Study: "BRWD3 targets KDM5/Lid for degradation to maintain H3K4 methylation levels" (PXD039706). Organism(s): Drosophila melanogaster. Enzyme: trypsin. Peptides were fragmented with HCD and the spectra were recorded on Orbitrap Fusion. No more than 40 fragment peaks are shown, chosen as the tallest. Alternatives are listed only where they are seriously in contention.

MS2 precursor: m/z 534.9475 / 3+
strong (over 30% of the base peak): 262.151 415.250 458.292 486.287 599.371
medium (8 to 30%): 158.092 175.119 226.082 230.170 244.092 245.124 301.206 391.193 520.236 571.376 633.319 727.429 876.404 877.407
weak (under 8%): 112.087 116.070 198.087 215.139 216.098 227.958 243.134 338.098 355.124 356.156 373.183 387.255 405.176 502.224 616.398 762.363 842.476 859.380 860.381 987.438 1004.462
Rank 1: [TMT6plex]-ANALQNELEESR
Probability correct: 99%
Modified residues: a TMT 6/10/11-plex tag on the N-terminus
Monoisotopic mass: 1601.8212 Da
Precursor mass error: -0.3 ppm
Intensity explained: 94%
Bond coverage: 11 of 11
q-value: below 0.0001
Order taken from the database: none
Identified fragments:
y1: 175.119
y2: 262.151
y3: 391.193
y4: 520.236
y5: 633.319
y6: 762.363
y7: 876.404
y8: 1004.462
b1: 301.206
b2: 415.250
b3: 486.287
b4: 599.371
b5: 727.429
y1-NH3: 158.092
y2-NH3: 245.124
y3-H2O: 373.183
y4-H2O: 502.224
y7-NH3: 859.380
y8-NH3: 987.438
a2: 387.255
a3: 458.292
a4: 571.376
internal-EL-CO: 215.139
internal-NE-CO: 216.098
internal-NE-H2O: 226.082
internal-EL: 243.134
internal-NE: 244.092
imm. R-NH3: 112.087
whole tag: 230.170
y7 M+1: 877.407